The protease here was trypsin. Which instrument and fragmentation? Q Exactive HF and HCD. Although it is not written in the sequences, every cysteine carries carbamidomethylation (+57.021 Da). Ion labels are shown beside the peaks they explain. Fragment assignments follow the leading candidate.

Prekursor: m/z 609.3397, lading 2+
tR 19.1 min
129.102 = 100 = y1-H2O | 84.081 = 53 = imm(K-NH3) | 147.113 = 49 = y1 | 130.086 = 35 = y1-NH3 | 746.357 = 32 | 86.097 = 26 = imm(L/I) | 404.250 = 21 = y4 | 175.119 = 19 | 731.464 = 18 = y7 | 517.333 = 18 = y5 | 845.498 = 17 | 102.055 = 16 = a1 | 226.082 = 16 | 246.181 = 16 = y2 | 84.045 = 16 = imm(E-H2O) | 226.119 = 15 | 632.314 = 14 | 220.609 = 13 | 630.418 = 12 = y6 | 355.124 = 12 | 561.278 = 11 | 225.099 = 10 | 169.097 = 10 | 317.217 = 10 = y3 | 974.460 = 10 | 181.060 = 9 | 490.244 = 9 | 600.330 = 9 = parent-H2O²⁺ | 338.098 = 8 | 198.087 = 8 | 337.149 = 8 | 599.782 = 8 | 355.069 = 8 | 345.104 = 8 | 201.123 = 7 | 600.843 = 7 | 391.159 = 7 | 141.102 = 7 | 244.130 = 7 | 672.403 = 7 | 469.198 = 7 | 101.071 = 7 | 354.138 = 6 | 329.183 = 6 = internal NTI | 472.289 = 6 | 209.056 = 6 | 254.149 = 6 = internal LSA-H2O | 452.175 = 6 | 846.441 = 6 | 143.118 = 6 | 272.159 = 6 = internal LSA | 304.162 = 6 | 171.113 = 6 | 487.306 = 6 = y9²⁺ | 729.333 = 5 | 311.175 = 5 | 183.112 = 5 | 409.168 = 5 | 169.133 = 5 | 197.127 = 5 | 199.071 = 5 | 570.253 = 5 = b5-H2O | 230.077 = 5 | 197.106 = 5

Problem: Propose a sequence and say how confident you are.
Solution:
  EDKNTILSAVK (prob. 99%)